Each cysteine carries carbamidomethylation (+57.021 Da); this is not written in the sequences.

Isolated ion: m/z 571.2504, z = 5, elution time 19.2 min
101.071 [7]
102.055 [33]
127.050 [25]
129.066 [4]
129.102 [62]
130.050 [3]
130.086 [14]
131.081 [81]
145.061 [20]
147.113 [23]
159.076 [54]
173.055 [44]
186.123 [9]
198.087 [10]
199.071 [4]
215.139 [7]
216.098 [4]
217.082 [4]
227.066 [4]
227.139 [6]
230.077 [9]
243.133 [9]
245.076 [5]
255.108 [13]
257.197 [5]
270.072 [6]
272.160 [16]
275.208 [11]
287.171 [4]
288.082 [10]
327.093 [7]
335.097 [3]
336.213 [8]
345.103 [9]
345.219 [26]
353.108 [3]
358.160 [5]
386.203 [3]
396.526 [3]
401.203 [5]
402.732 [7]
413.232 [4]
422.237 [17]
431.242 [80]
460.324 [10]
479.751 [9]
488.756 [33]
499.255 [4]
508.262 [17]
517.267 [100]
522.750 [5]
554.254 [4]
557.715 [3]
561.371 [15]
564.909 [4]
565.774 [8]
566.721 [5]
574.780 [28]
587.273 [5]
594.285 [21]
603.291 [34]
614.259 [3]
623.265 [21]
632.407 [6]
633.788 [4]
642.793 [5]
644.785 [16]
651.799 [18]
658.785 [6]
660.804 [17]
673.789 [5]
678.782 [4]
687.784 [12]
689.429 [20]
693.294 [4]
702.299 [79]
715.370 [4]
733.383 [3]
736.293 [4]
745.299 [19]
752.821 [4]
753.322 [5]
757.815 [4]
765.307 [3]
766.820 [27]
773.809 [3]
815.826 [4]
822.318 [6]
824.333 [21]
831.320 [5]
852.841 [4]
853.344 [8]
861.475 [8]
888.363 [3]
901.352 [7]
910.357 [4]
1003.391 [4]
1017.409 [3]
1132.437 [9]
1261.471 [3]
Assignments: 101.07 is int GA-CO | 102.06 is imm E | 129.07 is int GA | 129.10 is y1-H2O | 130.09 is y1-NH3 | 131.08 is a2 | 145.06 is int DG-CO | 147.11 is y1 | 159.08 is b2 | 173.06 is int DG | 186.12 is int GK | 215.14 is int LE-CO | 217.08 is int ED-CO | 227.07 is int ED-H2O | 230.08 is int GDG | 243.13 is int LE | 245.08 is int ED | 257.20 is y2-H2O | 272.16 is b3 | 275.21 is y2 | 287.17 is int TGK | 288.08 is int DGD | 336.21 is y7-H2O²⁺ | 345.10 is int DGDG | 345.22 is y7²⁺ | 358.16 is int LED | 401.20 is b4 | 402.73 is y8²⁺ | 422.24 is y9-H2O²⁺ | 431.24 is y9²⁺ | 460.32 is y4 | 479.75 is y10-H2O²⁺ | 488.76 is y10²⁺ | 508.26 is y11-H2O²⁺ | 517.27 is y11²⁺ | 522.75 is b9²⁺ | 561.37 is y5 | 565.77 is y12-H2O²⁺ | 574.78 is y12²⁺ | 587.27 is b10²⁺ | 594.29 is y13-H2O²⁺ | 603.29 is y13²⁺ | 632.41 is y6 | 644.79 is b11²⁺ | 651.80 is y14-H2O²⁺ | 660.80 is y14²⁺ | 689.43 is y7 | 693.29 is b12-H2O²⁺ | 702.30 is b12²⁺ | 757.82 is b13-H2O²⁺ | 766.82 is b13²⁺ | 815.83 is b14-NH3²⁺ | 824.33 is b14²⁺ | 852.84 is b15²⁺ | 853.34 is b15²⁺ 13C | 861.48 is y9 | 901.35 is b16-H2O²⁺ | 910.36 is b16²⁺
Putative IDs:
* SALEDKERDEDDEDGDGDGDGATGKKK | 0.99
Chemical formula: C111H178N34O54
Monoisotopic mass: 2851.2228 Da
Intensity explained: 82%
Protein match: Methionine aminopeptidase 2 (METAP2, P50579)
Residues: 74-100
Species: Homo sapiens

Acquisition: Biological source: Homo sapiens. Conditions of this sample: method: strong cation exchange fractionation; extract: strong cation exchange peptide fraction; fraction: SCX fraction 4. Cleaved with trypsin. Ion dissociation was performed by HCD.